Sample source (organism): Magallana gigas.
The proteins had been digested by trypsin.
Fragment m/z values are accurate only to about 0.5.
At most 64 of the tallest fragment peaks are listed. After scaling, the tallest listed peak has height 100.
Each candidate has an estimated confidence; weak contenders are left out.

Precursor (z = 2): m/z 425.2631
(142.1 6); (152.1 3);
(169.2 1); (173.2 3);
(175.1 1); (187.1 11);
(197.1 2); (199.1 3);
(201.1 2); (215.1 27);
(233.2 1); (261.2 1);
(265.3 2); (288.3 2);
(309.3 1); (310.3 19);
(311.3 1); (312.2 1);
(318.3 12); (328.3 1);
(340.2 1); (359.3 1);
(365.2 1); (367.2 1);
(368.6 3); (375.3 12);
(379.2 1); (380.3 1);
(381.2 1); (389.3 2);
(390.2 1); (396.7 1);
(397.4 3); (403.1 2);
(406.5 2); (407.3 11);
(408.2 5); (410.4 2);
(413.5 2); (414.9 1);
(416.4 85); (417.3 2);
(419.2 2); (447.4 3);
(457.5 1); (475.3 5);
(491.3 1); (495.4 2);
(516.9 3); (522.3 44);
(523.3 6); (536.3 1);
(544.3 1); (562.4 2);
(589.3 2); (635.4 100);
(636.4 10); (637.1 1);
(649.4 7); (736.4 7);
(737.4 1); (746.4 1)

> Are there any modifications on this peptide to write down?
No, none.

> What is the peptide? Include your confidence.
LTIFSLR [99%]

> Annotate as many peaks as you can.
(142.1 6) ?; (152.1 3) ?;
(169.2 1) ?; (173.2 3) ?;
(175.1 1) ?; (187.1 11) a2;
(197.1 2) ?; (199.1 3) ?;
(201.1 2) ?; (215.1 27) b2;
(233.2 1) ?; (261.2 1) ?;
(265.3 2) ?; (288.3 2) ?;
(309.3 1) ?; (310.3 19) b3-H2O;
(311.3 1) ?; (312.2 1) ?;
(318.3 12) y5++; (328.3 1) ?;
(340.2 1) ?; (359.3 1) ?;
(365.2 1) ?; (367.2 1) ?;
(368.6 3) ?; (375.3 12) y3;
(379.2 1) ?; (380.3 1) ?;
(381.2 1) ?; (389.3 2) ?;
(390.2 1) ?; (396.7 1) ?;
(397.4 3) ?; (403.1 2) ?;
(406.5 2) ?; (407.3 11) ?;
(408.2 5) ?; (410.4 2) ?;
(413.5 2) ?; (414.9 1) ?;
(416.4 85) precursor-H2O++; (417.3 2) ?;
(419.2 2) ?; (447.4 3) a4;
(457.5 1) ?; (475.3 5) b4;
(491.3 1) ?; (495.4 2) ?;
(516.9 3) ?; (522.3 44) y4;
(523.3 6) y4 13C; (536.3 1) ?;
(544.3 1) ?; (562.4 2) ?;
(589.3 2) ?; (635.4 100) y5;
(636.4 10) y5 13C; (637.1 1) ?;
(649.4 7) ?; (736.4 7) y6;
(737.4 1) y6 13C; (746.4 1) ?